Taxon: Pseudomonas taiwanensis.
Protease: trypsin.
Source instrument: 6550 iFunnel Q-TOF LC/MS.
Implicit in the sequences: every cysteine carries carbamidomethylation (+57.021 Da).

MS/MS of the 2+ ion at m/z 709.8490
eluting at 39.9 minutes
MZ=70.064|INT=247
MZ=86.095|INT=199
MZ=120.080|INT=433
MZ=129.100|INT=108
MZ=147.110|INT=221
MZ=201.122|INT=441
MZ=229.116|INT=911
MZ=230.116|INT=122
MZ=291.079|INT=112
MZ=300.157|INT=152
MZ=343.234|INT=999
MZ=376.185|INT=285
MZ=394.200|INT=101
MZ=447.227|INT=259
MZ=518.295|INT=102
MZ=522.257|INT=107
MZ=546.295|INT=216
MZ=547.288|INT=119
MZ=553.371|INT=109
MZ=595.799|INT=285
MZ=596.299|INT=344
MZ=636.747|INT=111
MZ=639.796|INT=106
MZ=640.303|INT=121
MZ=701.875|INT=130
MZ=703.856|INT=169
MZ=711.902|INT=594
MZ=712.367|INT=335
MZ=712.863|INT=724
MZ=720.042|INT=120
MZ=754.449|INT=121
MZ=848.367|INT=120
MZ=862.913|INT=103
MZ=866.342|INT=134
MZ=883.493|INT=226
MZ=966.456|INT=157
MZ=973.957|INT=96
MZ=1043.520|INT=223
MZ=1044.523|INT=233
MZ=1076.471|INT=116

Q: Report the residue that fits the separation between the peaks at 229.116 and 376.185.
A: Peak-to-peak difference 147.069; matches phenylalanine (F), residue mass 147.068.

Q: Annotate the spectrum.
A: y1 (147.110) | y3 (343.234) | y5 (553.371) | y7 (754.449) | y8 (883.493) | y9 (1043.520) | y9²⁺ (522.257) | y10²⁺ (595.799) | b2 (229.116) | b3 (376.185) | b7 (866.342) | b9 (1076.471) | a2 (201.122) | Imm-P (70.064) | Imm-L/I (86.095) | Imm-F (120.080) | y10²⁺ 13C (596.299) | y9 13C (1044.523)

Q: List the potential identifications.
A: DLFCESNPIPVK (firm, 99%)

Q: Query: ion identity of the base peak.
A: The ion at m/z 343.234 is y3, corresponding to the last 3 residues (PVK), charge 1+.

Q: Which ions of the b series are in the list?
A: b2, b3, b7 and b9.

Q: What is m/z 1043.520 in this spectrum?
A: m/z 1043.520 is assigned as y9, that is, the last 9 residues (CESNPIPVK), charge 1+.